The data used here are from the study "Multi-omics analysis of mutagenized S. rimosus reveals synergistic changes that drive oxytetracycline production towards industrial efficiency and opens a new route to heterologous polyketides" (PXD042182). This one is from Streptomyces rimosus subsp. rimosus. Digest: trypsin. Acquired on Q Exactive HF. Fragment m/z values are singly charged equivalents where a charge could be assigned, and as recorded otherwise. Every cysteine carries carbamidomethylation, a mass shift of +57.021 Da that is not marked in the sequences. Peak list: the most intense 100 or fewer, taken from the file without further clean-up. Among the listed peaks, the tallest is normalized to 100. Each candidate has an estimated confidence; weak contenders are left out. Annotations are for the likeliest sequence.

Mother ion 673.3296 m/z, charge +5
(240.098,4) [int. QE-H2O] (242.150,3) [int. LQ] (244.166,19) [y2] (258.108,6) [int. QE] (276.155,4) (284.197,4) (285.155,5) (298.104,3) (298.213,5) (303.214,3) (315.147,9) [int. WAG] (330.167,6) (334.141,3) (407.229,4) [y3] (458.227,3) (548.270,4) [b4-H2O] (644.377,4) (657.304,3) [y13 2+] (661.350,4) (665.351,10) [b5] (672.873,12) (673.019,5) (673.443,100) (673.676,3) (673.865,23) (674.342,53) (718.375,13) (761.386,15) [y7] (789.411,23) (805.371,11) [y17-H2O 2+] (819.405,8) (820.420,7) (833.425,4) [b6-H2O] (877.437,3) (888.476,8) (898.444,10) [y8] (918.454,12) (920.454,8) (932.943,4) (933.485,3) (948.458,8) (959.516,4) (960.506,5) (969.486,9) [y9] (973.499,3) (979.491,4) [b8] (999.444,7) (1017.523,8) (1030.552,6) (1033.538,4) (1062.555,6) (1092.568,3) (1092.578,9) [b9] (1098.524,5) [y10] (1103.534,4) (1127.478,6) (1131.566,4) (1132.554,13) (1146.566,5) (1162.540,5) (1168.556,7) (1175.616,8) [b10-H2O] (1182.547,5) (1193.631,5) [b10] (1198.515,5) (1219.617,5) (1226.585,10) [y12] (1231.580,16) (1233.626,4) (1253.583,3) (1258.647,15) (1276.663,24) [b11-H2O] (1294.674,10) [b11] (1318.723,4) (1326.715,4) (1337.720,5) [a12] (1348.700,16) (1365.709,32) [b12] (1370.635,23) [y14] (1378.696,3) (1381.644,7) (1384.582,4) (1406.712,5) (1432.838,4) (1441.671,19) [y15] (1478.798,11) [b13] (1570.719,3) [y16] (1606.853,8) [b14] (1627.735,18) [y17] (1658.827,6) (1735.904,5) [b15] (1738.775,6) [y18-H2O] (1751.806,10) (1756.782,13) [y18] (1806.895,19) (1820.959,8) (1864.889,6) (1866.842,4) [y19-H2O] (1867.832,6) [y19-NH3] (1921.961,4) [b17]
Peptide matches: {"KHYHVWAGLTTALQEGEAGSGAEAHGPEAYPK": 0.99}
Chemical formula: C150H220N42O47 | Intensity explained: 37% | Bonds covered: 20 of 31 | From protein: Demethylspheroidene O-methyltransferase (crtF1, A0ABY3YU44) | Taxon: Streptomyces rimosus | Measured neutral mass: 3361.612 Da | Order taken from the database: K1-V5, W6-G8, G21-A22, G26-A29, P31-K32